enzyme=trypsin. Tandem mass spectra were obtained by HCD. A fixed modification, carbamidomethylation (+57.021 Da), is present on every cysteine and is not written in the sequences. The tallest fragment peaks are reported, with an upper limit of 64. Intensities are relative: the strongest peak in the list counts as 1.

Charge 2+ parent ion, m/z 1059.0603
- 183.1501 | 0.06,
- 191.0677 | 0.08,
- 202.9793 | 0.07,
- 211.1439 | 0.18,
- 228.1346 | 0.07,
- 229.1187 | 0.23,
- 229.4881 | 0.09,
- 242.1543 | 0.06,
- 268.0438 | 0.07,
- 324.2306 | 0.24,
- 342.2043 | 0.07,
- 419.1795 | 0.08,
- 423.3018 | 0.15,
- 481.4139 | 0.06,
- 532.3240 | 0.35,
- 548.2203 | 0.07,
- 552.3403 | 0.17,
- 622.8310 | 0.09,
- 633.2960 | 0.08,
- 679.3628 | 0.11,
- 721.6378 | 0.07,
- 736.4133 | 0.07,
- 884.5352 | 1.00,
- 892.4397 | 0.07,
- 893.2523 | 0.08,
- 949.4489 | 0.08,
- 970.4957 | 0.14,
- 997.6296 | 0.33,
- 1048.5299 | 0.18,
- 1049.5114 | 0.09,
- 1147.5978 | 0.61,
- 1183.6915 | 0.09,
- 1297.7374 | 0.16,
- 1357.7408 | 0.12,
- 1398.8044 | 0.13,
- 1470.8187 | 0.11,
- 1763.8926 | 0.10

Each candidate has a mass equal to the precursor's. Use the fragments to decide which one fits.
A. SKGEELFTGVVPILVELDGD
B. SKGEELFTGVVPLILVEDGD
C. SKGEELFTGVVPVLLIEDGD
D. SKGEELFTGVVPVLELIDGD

The answer is A. Matched ions (b and y): 12 for A, 10 for B, 8 for C and 8 for D.

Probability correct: 0.99
Ion assignments:
- 191.0677: y(2)
- 419.1795: y(4)
- 548.2203: y(5)
- 970.4957: y(9)
- 892.4397: b(8)
- 949.4489: b(9)
- 1048.5299: b(10)
- 1147.5978: b(11)
- 622.8310: b(12)++
- 1357.7408: b(13)
- 679.3628: b(13)++
- 1470.8187: b(14)
- 324.2306: int PIL
- 342.2043: int LVE
- 552.3403: int PILVE